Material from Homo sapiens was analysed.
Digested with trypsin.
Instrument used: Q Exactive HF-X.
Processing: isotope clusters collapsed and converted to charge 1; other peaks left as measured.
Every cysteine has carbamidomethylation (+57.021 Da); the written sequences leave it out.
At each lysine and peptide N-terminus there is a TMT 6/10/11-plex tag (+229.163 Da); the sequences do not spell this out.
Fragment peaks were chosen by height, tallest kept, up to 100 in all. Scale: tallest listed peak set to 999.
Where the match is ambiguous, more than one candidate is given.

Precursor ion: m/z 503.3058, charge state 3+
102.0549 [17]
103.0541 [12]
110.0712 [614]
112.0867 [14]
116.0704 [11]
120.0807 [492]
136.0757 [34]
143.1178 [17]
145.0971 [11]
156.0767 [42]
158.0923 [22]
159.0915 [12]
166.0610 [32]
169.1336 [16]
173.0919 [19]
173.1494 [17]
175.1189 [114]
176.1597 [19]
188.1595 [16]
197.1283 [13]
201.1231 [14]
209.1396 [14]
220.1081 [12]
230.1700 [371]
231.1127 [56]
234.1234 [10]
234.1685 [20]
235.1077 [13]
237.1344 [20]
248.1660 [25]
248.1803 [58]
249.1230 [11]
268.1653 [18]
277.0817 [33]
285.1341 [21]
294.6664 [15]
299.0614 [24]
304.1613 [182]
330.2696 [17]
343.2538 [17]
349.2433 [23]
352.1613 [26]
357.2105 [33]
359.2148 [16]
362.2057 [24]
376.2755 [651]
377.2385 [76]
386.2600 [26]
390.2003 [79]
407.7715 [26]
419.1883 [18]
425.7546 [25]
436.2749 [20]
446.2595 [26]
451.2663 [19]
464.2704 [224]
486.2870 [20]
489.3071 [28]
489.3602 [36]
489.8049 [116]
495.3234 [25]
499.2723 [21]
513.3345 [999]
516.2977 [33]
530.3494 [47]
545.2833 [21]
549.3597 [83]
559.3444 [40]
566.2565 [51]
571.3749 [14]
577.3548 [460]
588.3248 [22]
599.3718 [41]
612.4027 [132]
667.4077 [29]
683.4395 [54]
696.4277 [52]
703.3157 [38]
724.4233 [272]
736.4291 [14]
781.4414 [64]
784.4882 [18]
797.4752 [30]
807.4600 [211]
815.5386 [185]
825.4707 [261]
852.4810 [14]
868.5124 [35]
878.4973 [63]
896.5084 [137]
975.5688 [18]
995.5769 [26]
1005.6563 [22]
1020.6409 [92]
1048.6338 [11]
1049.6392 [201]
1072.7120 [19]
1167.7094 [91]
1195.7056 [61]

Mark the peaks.
110.0712 Imm-H, 120.0807 Imm-F, 145.0971 int. TA-CO, 173.0919 int. TA, 201.1231 int. SL, 209.1396 int. VH-CO, 230.1700 whole tag, 231.1127 int. FT-H2O, 237.1344 int. VH, 249.1230 int. FT, 349.2433 a1, 362.2057 int. LFT, 376.2755 y1, 377.2385 b1, 436.2749 a2, 446.2595 b2-H2O, 464.2704 b2, 495.3234 y2-H2O, 513.3345 y2, 549.3597 a3, 559.3444 b3-H2O, 577.3548 b3, 612.4027 y3, 683.4395 y4, 696.4277 a4, 724.4233 b4, 784.4882 y5, 797.4752 a5, 807.4600 b5-H2O, 825.4707 b5, 868.5124 a6, 878.4973 b6-H2O, 896.5084 b6, 995.5769 b7

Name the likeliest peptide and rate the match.
FSLFTAVHK
Chance of being right: 99%

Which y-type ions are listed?
y1, y2, y3, y4 and y5.

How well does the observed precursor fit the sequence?
Compared with the calculated m/z (503.3061), the error amounts to -0.6 ppm.

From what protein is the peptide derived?
GMP reductase 2 (GMPR2, Q9P2T1), residues 70 to 78.

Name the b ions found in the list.
b1, b2, b3, b4, b5, b6 and b7.